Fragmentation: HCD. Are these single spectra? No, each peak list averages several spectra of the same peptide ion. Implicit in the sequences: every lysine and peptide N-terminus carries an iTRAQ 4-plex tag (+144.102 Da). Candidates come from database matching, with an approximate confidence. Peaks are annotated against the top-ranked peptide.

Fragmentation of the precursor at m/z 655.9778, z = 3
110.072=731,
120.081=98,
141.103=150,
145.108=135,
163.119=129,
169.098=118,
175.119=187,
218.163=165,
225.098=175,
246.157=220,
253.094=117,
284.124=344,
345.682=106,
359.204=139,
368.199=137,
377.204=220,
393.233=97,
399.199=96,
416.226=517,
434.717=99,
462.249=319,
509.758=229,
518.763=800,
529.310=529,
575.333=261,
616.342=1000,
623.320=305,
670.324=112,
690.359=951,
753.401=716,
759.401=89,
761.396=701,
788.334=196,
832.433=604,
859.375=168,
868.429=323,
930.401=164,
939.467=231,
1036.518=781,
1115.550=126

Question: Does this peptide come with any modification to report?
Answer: Yes, it bears phosphorylation on S3.

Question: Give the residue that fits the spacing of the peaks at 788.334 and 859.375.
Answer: Difference 71.041, in line with alanine (A) (residue mass 71.037).

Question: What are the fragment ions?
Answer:
175.12	y1+ +R
359.20	y3+ +PS
416.23	y4+ +G
529.31	y5+ +L
616.34	y6+ +S
753.40	y7+ +H
377.20	y7++
868.43	y8+ +D
434.72	y8++
939.47	y9+ +A
1036.52	y10+ +P
518.76	y10++
246.16	b1+ +T
788.33	b5+
859.38	b6+ +A
399.20	y4-NH3+
368.20	y7-H2O++
509.76	y10-H2O++
462.25	b3-H3PO4+
575.33	b4-H3PO4+
690.36	b5-H3PO4+
761.40	b6-H3PO4+
832.43	b7-H3PO4+
1115.55	b10-H3PO4+
670.32	b12-H3PO4++
218.16	a1+
623.32	precursor-H3PO4+++
141.10	int(AP-CO)
169.10	int(AP)
225.10	int(HS)
253.09	int(DH)
284.12	int(PAD)
110.07	imm(H)
120.08	imm(F)
145.11	whole tag

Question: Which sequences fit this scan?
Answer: TFS[Phospho]LDAAPADHSLGPSR - 0.98